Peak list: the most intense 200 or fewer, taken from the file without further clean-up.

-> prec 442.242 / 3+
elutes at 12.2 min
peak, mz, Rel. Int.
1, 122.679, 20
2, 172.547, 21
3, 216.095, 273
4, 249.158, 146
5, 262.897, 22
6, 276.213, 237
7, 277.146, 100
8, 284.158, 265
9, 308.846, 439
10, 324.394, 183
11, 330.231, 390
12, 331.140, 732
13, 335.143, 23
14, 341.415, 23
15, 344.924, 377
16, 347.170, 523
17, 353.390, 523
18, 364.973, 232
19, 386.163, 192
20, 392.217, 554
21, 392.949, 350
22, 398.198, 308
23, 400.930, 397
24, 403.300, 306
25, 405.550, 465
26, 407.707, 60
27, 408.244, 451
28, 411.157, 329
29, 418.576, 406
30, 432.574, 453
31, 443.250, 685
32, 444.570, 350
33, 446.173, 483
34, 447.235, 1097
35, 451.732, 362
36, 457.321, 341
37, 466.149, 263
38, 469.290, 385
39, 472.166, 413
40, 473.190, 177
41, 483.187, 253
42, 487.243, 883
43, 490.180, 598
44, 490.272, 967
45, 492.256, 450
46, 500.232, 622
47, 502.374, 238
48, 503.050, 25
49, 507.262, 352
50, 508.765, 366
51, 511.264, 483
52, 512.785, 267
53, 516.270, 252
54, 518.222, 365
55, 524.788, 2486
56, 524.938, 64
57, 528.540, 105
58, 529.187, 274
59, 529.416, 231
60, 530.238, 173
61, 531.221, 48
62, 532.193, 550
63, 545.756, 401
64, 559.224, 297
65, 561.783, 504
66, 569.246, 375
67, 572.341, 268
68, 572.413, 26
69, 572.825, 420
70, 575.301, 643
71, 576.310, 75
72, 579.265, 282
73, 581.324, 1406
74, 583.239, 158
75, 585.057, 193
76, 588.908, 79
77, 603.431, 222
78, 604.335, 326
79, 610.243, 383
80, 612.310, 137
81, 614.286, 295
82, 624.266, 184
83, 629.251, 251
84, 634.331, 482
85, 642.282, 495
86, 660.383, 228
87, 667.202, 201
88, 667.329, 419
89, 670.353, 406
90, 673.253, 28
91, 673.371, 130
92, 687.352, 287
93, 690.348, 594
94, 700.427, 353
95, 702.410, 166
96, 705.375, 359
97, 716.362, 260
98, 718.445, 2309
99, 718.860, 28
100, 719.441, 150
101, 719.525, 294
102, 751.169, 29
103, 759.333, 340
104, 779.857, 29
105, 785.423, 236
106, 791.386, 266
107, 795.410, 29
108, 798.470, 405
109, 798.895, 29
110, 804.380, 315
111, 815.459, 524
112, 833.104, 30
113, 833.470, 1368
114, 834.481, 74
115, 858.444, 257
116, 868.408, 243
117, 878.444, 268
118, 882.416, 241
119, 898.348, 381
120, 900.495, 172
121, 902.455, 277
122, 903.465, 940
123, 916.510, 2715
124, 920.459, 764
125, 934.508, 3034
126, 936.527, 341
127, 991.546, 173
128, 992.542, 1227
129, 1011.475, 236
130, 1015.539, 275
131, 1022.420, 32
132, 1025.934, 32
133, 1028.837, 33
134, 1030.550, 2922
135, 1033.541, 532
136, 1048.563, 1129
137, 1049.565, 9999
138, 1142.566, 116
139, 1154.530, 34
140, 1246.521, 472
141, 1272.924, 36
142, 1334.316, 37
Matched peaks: 403.300: y(3)+, 502.374: y(4)+, 718.445: y(6)+, 833.470: y(7)+, 934.508: y(8)+, 991.546: y(9)+, 1048.563: y(10)+, 524.788: y(10)++, 581.324: y(11)++, 700.427: y(6)-H2O+, 815.459: y(7)-H2O+, 916.510: y(8)-H2O+, 1030.550: y(10)-H2O+, 516.270: y(10)-NH3++, 572.825: y(11)-NH3++, 249.158: a(2)+
Rank 1: YLGGTDDTVKKK (prob. 0.99)
Modified residues: none
Chemical formula: C58H97N15O20
Intensity explained: 29%
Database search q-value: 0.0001
Species: Homo sapiens
Neutral mass: 1323.704 Da
Residues the ladder does not order: D7-T8

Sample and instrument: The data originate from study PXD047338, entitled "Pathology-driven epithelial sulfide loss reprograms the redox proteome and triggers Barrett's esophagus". Species of origin: Homo sapiens. The study examines protein persulfidation and total proteome changes in esophageal epithelium across healthy squamous, reflux-exposed (GERD) and metaplastic (Barrett's esophagus) tissue from patients. Experimental models altering hydrogen sulfide levels are also used. Conditions of this sample: material: esophageal biopsy. Proteins were cut into peptides with trypsin. The mass spectrometer was timsTOF Pro 2.